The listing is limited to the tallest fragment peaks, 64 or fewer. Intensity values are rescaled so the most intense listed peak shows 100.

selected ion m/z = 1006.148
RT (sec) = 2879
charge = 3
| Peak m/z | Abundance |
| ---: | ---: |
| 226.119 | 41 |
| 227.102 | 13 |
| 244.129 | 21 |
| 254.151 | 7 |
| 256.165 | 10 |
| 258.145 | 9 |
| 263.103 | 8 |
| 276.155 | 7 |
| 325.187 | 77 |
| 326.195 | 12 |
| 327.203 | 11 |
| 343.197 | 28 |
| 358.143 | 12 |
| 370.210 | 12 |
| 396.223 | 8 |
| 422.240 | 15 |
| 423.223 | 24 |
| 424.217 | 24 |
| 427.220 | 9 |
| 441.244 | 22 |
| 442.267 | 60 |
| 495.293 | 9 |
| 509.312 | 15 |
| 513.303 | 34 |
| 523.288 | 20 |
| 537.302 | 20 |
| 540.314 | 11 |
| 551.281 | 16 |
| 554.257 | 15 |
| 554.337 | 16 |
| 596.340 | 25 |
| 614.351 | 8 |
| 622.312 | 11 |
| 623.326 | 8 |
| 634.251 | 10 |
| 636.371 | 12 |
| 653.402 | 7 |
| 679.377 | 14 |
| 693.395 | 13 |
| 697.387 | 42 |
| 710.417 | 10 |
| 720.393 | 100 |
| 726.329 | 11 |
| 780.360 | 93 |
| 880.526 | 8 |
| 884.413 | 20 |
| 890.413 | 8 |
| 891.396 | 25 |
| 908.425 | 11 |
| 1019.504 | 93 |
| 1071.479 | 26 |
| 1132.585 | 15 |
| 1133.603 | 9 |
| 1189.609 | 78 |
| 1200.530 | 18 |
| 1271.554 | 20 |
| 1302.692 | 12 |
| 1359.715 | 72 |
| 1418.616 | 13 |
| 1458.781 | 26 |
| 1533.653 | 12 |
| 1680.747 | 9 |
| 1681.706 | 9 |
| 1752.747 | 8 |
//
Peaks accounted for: {"780.360": "y(6)", "325.187": "b(3)-18", "442.267": "b(4)", "697.387": "b(7)-18", "226.119": "b(2)-18", "513.303": "b(5)", "343.197": "b(3)", "1071.479": "y(8)", "891.396": "y(7)-17", "596.340": "b(6)-18", "423.223": "y(3)", "244.129": "b(2)", "1271.554": "y(10)", "1200.530": "y(9)", "551.281": "internal PAGPVE", "422.240": "internal PAGPV", "227.102": "internal PE", "1418.616": "y(11)", "358.143": "internal PEM", "1533.653": "y(12)", "908.425": "y(7)", "634.251": "internal PEMFE", "495.293": "b(5)-18", "258.145": "y(2)-18", "614.351": "b(6)", "890.413": "y(7)-18", "263.103": "internal FD", "254.151": "internal GPV", "276.155": "y(2)"}
Candidate sequences: {"[+57.0215]-VSVVATTPAGPVEAFDFAEYQPEMFEK": "75%"}
Neutral mass: 3015.422 Da

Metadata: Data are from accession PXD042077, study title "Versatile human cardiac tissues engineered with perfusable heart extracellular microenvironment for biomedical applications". The sample under study is from Sus scrofa domesticus. Sample details: material: decellularized heart extracellular matrix hydrogel. Digestion: trypsin. The instrument in this experiment was Q Exactive HF; ions were fragmented by HCD.